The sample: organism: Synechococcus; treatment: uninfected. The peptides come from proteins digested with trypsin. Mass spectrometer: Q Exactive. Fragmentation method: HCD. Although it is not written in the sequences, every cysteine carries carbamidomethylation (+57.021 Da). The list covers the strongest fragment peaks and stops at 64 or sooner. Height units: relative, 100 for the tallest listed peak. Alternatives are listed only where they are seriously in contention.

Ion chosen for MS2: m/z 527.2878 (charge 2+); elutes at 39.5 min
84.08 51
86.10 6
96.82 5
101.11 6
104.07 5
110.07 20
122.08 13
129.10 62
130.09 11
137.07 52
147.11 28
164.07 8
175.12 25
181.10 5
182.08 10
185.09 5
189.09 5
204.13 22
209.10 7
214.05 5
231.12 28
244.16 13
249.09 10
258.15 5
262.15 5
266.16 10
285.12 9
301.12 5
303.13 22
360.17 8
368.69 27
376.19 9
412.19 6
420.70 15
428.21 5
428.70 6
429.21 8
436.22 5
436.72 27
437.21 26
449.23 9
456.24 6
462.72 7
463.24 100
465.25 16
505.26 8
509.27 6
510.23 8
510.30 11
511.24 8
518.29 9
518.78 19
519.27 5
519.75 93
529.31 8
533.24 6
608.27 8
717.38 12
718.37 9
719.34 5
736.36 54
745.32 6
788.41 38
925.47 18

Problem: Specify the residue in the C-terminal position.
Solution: Residue: lysine (K).

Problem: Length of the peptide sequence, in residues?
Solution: Number of residues: 9.

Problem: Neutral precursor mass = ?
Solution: The expression (m/z − 1.00728) × 2 evaluates to 1052.561 Da.

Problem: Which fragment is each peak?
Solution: 84.08: immonium K-NH3; 86.10: immonium L/I; 101.11: a1; 110.07: immonium H; 129.10: y1-H2O; 130.09: y1-NH3; 147.11: y1; 258.15: y2-H2O; 266.16: b2; 463.24: y8²⁺; 518.78: prec-NH3²⁺; 717.38: y6; 788.41: y7; 925.47: y8

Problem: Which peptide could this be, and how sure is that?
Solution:
1. KHALEQAEK	99%

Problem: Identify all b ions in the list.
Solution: b2.

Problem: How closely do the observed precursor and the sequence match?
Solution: Taking 527.2880 as the calculated m/z, the error equals -0.4 ppm.

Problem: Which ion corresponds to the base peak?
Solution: The ion y8²⁺ accounts for m/z 463.24: the last 8 residues (HALEQAEK), charge 2+.